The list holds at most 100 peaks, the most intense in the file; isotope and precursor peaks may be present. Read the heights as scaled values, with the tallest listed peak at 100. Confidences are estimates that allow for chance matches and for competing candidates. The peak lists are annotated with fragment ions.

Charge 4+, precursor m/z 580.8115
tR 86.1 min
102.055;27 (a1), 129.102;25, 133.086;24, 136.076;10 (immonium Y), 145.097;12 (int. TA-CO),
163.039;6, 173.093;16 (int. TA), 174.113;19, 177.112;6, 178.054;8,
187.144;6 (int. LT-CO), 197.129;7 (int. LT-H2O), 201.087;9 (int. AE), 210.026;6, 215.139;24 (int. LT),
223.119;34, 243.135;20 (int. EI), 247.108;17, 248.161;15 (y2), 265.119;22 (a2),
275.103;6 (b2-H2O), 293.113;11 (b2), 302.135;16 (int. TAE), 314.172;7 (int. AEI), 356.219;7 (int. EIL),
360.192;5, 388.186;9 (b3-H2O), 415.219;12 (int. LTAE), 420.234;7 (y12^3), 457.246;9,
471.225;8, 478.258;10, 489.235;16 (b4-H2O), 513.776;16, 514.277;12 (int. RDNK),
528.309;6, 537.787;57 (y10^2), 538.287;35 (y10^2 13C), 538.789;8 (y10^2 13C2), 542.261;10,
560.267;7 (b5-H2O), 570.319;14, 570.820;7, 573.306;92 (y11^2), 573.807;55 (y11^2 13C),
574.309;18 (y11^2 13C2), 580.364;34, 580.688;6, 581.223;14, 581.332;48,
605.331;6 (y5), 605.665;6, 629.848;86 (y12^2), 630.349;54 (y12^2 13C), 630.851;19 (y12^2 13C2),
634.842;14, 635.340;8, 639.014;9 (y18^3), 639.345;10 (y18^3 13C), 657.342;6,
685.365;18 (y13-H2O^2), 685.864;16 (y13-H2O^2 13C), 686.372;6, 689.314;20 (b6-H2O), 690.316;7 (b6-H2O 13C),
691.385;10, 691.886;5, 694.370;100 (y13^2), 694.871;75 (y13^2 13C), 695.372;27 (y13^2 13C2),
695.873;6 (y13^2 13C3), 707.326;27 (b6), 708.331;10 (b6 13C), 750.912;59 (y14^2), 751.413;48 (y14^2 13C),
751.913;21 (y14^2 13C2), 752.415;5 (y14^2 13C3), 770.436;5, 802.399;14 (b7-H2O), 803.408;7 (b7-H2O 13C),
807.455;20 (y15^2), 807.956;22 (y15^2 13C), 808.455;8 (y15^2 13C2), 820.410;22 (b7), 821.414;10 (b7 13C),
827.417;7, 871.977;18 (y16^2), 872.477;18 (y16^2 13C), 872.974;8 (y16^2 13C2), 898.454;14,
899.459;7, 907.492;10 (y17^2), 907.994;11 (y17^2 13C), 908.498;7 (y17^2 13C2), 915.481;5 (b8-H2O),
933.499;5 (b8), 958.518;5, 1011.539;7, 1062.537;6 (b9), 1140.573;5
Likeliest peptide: EYLTAEILELAGNAARDNKKT
Assignment confidence: very strong
Mass error: +4.2 ppm
Precursor neutral mass: 2319.217 Da

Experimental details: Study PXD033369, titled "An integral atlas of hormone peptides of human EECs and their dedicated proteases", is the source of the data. The material is from Homo sapiens. Conditions of this sample: genotype: CPE knockout. Peptides analyzed as is, no protease digest. Note that the instrument was Orbitrap Exploris 480.